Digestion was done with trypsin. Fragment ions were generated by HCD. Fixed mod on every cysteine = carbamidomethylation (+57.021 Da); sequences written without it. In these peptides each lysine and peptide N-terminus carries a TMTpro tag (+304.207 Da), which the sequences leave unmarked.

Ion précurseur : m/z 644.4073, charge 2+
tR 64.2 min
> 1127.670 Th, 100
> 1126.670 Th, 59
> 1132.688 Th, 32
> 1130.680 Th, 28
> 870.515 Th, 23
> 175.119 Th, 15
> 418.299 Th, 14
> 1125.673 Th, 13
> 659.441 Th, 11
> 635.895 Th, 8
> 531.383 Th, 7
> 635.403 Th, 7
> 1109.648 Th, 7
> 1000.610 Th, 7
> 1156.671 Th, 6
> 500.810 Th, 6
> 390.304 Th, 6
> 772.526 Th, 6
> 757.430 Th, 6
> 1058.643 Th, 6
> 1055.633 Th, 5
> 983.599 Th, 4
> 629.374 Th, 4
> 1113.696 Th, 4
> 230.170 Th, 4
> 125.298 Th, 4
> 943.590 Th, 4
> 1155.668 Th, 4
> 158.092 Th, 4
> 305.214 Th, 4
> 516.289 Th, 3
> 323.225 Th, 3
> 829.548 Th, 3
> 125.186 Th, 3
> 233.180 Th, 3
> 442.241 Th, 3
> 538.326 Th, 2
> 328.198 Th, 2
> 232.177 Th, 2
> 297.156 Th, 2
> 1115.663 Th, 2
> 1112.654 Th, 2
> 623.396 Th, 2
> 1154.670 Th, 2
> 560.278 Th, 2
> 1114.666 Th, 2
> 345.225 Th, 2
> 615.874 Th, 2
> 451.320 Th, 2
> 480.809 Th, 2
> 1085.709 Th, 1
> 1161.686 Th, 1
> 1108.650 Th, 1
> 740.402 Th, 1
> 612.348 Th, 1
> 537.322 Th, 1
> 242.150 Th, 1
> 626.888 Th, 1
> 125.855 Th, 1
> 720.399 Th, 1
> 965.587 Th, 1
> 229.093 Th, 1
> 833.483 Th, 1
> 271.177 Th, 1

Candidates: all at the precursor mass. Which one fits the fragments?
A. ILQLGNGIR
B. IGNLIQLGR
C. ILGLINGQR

Choose A, ILQLGNGIR. Matched b and y ion counts: 14 for A, 6 for B and 6 for C.

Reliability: almost certain
Assignments: y8 at 870.515, y1 at 175.119, b1 at 418.299, b3 at 659.441, prec-NH3^2+ at 635.895, b2 at 531.383, prec-H2O^2+ at 635.403, b7 at 1000.610, a1 at 390.304, b4 at 772.526, y7 at 757.430, y6 at 629.374, b8 at 1113.696, b6 at 943.590, y1-NH3 at 158.092, tag ion at 305.214, y5 at 516.289, b5 at 829.548, y4-NH3 at 442.241, y3-NH3 at 328.198, y3 at 345.225, y7-NH3 at 740.402, y6-NH3 at 612.348, int. GNG at 229.093, y2-NH3 at 271.177